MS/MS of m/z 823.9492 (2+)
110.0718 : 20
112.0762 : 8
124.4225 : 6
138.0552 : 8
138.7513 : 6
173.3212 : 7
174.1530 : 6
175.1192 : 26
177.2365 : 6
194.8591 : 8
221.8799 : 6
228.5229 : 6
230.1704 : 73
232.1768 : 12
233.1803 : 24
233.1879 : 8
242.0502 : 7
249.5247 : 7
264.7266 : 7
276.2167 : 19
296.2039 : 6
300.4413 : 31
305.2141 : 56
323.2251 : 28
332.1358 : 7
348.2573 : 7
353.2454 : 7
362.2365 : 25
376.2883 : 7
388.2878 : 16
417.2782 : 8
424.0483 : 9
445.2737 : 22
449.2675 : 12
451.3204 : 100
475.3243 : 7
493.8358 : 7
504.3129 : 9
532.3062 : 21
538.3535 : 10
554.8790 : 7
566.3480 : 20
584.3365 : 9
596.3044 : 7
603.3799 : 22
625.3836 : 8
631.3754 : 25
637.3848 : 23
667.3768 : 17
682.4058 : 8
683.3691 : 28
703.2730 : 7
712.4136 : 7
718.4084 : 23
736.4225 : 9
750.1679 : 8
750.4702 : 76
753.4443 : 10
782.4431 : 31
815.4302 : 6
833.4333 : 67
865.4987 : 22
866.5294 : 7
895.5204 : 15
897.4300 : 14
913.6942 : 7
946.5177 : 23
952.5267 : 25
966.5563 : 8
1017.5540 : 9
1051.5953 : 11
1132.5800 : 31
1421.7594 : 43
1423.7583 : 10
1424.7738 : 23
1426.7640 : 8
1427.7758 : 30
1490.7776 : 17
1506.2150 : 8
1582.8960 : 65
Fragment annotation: y1+ at 451.3204, y2+ at 566.3480, y3+ at 637.3848, y4+ at 750.4702, y5+ at 865.4987, y6+ at 952.5267, y7+ at 1051.5953, b1+ at 362.2365, b3+ at 596.3044, b6+ at 897.4300, b2-CH4SO+ at 445.2737, b3-CH4SO+ at 532.3062, b4-CH4SO+ at 631.3754, b5-CH4SO+ at 718.4084, b6-CH4SO+ at 833.4333, b7-CH4SO+ at 946.5177, b8-CH4SO+ at 1017.5540, b9-CH4SO+ at 1132.5800, precursor-NH3++ at 815.4302, intact tag at 305.2141
Top candidate: [+304.2071]-GM[+15.9949]SVSDLADK[+304.2071]
Conf.: 99%
Modifications: a TMTpro tag on the N-terminus, oxidation on M2 and a TMTpro tag on K10 | Explained intensity: 42% | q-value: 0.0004 | Organism: Homo sapiens | Precursor neutral mass: 1645.884 Da | Order taken from the database: M2-S3

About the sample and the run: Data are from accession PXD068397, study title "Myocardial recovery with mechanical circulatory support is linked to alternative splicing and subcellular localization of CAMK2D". Sample source (organism): Homo sapiens. Proteins were proteolysed with trypsin. MS used: Q Exactive HF-X. The peak lists were processed by MaxQuant, which moves fragments of known charge to their 1+ m/z.